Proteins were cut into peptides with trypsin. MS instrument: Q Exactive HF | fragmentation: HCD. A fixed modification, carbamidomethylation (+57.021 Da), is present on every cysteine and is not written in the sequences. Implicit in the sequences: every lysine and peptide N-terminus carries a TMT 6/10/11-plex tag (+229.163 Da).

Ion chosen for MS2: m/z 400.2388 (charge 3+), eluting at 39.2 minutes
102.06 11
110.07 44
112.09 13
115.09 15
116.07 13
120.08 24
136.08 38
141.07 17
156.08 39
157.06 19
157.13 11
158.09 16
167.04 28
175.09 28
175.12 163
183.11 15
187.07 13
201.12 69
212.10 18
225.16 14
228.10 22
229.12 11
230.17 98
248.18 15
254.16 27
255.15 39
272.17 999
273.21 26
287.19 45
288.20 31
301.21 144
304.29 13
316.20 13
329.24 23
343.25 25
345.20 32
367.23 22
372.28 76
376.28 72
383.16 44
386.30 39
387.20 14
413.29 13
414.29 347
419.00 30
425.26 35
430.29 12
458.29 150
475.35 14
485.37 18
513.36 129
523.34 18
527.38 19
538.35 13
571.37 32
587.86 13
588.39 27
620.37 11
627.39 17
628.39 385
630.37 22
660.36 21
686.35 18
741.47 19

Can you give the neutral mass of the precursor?
Computed: 1197.695 Da. Method: (m/z − 1.00728) × 3.

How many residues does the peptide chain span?
9 residues long.

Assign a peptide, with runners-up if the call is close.
ALVDLADPR [near certain]

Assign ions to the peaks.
[(112.09, "Imm-R-NH3"), (158.09, "y1-NH3"), (175.12, "y1"), (187.07, "int AD"), (201.12, "int DL-CO"), (229.12, "int DL"), (230.17, "whole tag"), (254.16, "y2-H2O"), (255.15, "y2-NH3"), (272.17, "y2"), (273.21, "a1"), (301.21, "b1"), (386.30, "a2"), (387.20, "y3"), (414.29, "b2"), (485.37, "a3"), (513.36, "b3"), (628.39, "b4"), (686.35, "y6"), (741.47, "b5")]

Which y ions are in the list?
y1, y2, y3 and y6.

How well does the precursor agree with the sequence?
Theoretical m/z 400.2380; mass error +2.1 ppm.